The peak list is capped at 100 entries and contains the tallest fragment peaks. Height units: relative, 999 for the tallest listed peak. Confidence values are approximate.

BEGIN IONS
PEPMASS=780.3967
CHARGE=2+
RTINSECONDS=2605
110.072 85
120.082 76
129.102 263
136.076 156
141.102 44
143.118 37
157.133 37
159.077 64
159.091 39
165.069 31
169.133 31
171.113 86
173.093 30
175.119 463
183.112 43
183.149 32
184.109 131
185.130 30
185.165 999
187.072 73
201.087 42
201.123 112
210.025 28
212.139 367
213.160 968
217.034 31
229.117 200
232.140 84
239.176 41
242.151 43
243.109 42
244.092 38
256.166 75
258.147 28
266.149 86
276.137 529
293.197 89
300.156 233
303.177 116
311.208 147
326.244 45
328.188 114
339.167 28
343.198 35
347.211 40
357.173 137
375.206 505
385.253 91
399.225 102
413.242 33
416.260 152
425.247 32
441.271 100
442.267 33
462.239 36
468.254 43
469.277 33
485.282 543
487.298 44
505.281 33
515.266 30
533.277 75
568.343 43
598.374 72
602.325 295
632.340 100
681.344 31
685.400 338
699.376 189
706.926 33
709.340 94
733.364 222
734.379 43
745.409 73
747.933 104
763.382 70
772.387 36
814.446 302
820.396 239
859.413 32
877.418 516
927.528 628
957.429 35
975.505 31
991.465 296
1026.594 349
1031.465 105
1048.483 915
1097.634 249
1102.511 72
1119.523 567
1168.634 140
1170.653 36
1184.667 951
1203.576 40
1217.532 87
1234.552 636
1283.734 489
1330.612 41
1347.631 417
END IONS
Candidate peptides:
1) LVLDAGNGSMGELQR: firm
Modified residues: none | Mass error: +1.0 ppm | Matched intensity: 48% | Cleavages seen: 12 of 14 | Source protein: Metallo-beta-lactamase domain-containing protein (FRAAL1504, Q0RQL4) | Location: 8-22 | Organism: Frankia alni | Precursor neutral mass: 1558.779 Da | Order not shown by the fragments: L1-V2, G11-E12
Ions assigned: 175.119: y1, 303.177: y2, 416.260: y3, 602.325: y5, 733.364: y6, 820.396: y7, 877.418: y8, 991.465: y9, 1048.483: y10, 1119.523: y11, 1234.552: y12, 1347.631: y13, 213.160: b2, 326.244: b3, 441.271: b4, 859.413: y8-H2O, 1031.465: y10-NH3, 1217.532: y12-NH3, 1330.612: y13-NH3, 185.165: a2, 159.077: internal DA-CO, 187.072: internal DA, 201.123: internal LD-CO, 229.117: internal LD, 242.151: internal LQ, 243.109: internal AGN, 244.092: internal DAG, 300.156: internal LDA, 328.188: internal VLD, 399.225: internal VLDA
Probable second peptide in the scan: M[Oxidation]KVSAVLESLPGVGR [z=2] - 232.140: y2, 276.137: b2, 375.206: b3, 462.239: b4, 485.282: y5, 533.277: b5, 632.340: b6, 685.400: y7, 814.446: y8, 927.528: y9, 1026.594: y10, 1097.634: y11, 1184.667: y12, 1283.734: y13

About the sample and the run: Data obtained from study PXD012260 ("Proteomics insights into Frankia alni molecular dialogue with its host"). The sample was sourced from Frankia alni ACN14a. Experimental condition: strain: ACN14a. The proteins underwent trypsin digestion. Measured on Q Exactive.